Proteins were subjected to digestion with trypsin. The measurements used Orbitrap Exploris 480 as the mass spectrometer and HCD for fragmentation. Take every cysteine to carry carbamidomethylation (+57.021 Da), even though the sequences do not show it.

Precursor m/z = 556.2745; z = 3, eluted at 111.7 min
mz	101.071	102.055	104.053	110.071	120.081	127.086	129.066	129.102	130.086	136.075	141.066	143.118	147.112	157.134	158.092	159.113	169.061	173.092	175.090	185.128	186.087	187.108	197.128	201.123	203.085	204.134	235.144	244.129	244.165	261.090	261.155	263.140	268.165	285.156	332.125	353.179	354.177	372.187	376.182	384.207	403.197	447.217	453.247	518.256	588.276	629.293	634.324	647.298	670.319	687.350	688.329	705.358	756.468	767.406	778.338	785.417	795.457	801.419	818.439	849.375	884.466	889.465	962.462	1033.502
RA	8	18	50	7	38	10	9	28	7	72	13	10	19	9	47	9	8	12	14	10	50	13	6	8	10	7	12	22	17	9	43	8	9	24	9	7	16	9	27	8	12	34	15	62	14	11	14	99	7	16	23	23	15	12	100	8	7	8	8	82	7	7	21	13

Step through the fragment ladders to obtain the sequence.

The precursor at m/z 556.2745 with charge 3+ has a neutral mass of 1665.802 Da.

y ladder, starting at 19.018 for water plus a proton, read from the C-terminus:
y1 147.112: +128.094 = K
y2 204.134: +57.022 = G
y3 261.155: +57.021 = G
y4 376.182: +115.027 = D
y5 447.217: +71.035 = A
y6 518.256: +71.039 = A
y7 647.298: +129.042 = E
y8 778.338: +131.040 = M
y9 849.375: +71.037 = A
y10 962.462: +113.087 = L/I
y11 1033.502: +71.040 = A
Mass difference, last y ion to MH+: 633.31 = residues left unassigned

b series from the N-terminal end, starting value H+ (1.007):
b2 186.087: +185.080 = a gap that could be A + N, or G + Q
b3 285.156: +99.069 = V
b4 372.187: +87.031 = S
b6 634.324: +262.137 = a gap that could be V + Y
b7 705.358: +71.034 = A
b8 818.439: +113.081 = L/I

Combined: [185.080]VS[262.137]ALAMEAADGGK. These steps give only the mass of each gap. Each L may be isoleucine.

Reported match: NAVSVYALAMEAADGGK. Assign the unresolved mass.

NA weighs 185.080, for the gap of 185.080.
VY weighs 262.132, for the gap of 262.137.
Peptide mass: 1665.803 Da (calculated).

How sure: confident
Peak identities: 778.338 y8 | 647.298 y7 | 849.375 y9 | 136.075 immonium Y | 518.256 y6 | 186.087 b2 | 104.053 immonium M | 158.092 a2 | 261.155 y3 | 447.217 y5 | 129.102 y1-H2O | 376.182 y4 | 285.156 b3 | 688.329 b7-NH3 | 705.358 b7 | 244.129 y3-NH3 | 962.462 y10 | 147.112 y1 | 102.055 immonium E | 687.350 b7-H2O | 354.177 b4-H2O | 453.247 b5-H2O | 175.090 internal-AM-CO | 634.324 b6 | 187.108 y2-NH3 | 1033.502 y11 | 235.144 internal-VY-CO | 629.293 y7-H2O | 185.128 internal-AL | 203.085 internal-AM | 261.090 internal-ME | 157.134 internal-AL-CO | 372.187 b4 | 332.125 internal-AME | 169.061 b2-NH3 | 263.140 internal-VY | 801.419 b8-NH3 | 818.439 b8 | 204.134 y2 | 130.086 y1-NH3